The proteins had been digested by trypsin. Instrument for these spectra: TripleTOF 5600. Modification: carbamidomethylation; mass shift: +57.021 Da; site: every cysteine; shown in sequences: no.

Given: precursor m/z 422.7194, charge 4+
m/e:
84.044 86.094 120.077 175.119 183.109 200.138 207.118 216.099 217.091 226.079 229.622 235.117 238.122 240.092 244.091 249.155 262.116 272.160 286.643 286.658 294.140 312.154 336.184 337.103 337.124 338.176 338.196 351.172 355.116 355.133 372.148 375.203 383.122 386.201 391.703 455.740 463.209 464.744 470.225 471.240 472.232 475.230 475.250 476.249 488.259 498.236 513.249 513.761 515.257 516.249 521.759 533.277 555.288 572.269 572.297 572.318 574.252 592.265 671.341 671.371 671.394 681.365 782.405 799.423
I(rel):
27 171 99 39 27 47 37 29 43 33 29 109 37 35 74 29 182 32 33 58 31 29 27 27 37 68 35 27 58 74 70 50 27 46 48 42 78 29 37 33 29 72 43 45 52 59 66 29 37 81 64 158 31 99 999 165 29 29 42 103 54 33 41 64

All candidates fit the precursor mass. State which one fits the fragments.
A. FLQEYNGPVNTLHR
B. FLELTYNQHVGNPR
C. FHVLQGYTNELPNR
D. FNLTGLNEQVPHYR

The answer is D, FNLTGLNEQVPHYR.

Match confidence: 99%
Assignments:
572.297	y(4)
262.116	b(2)
86.094	Imm-L/I
533.277	b(5)
671.371	y(5)
516.249	b(5)-NH3
244.091	int. NE
338.176	y(2)
513.249	y(8)-NH3++
799.423	y(6)
521.759	y(8)++
375.203	b(3)
391.703	y(6)-NH3++
476.249	b(4)
475.250	y(3)
782.405	y(6)-NH3
175.119	y(1)
515.257	b(5)-H2O
238.122	y(3)++
272.160	int. LTG
216.099	int. NE-CO
464.744	y(7)++
84.044	Imm-E-H2O
336.184	y(5)++